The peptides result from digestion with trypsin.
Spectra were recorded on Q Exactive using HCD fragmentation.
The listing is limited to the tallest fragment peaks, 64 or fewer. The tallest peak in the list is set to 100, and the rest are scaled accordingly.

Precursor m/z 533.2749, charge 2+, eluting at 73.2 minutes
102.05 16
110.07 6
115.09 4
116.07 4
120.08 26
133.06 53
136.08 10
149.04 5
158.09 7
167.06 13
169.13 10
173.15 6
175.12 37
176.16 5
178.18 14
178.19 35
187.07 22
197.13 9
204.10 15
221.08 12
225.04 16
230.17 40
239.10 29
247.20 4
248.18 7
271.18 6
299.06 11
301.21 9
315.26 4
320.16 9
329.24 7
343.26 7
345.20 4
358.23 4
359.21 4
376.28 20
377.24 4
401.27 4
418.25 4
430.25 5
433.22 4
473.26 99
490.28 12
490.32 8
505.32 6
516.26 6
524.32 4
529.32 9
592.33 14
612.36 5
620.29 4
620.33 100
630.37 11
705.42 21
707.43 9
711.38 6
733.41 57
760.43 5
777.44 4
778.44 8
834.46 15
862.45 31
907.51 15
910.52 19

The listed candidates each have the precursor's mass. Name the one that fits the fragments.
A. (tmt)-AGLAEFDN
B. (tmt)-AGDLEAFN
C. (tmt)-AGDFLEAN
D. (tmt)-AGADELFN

Select C ((tmt)-AGDFLEAN). Matches among the b and y ions: 3 for A, 4 for B, 8 for C and 3 for D.

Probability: 99%
Peaks accounted for:
b4+	620.33
b3+	473.26
b5+	733.41
y1+	133.06
tag ion	230.17
b6+	862.45
immonium F	120.08
y2-NH3+	187.07
a5+	705.42
immonium E	102.05
y2+	204.10
a6+	834.46
a4+	592.33
b1+	301.21
b2+	358.23